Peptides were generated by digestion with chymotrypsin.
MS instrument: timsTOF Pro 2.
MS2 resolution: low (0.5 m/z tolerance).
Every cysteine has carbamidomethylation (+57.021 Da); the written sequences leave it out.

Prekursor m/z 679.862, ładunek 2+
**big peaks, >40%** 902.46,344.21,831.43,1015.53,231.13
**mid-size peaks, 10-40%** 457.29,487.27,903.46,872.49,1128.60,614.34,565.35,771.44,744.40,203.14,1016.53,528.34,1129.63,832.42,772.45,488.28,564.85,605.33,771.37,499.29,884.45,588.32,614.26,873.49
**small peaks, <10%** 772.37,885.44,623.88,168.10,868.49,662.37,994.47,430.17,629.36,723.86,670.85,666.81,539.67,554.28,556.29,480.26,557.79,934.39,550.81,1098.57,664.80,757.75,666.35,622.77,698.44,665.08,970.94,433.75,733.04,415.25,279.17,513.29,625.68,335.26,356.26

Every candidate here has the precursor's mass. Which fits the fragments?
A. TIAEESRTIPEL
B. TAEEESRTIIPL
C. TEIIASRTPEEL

C, that is, TEIIASRTPEEL. Number of matched b and y ions: 4 for A, 5 for B and 17 for C.

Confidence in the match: 99%
Peaks accounted for: a2 (203.14) | b2 (231.13) | b3 (344.21) | b4 (457.29) | y4 (487.27) | y4 isotope (488.28) | y9-H2O++ (499.29) | b5 (528.34) | y10++ (564.85) | y5 (588.32) | b11++ (614.34) | y11++ (629.36) | precursor-H2O++ (670.85) | y6 (744.40) | b7 (771.44) | b7 isotope (772.37) | y7 (831.43) | y7 isotope (832.42) | b8 (872.49) | b8 isotope (873.49) | y8-H2O (884.45) | y8 (902.46) | y8 isotope (903.46) | y9 (1015.53) | y9 isotope (1016.53) | b10 (1098.57) | y10 (1128.60) | y10 isotope (1129.63)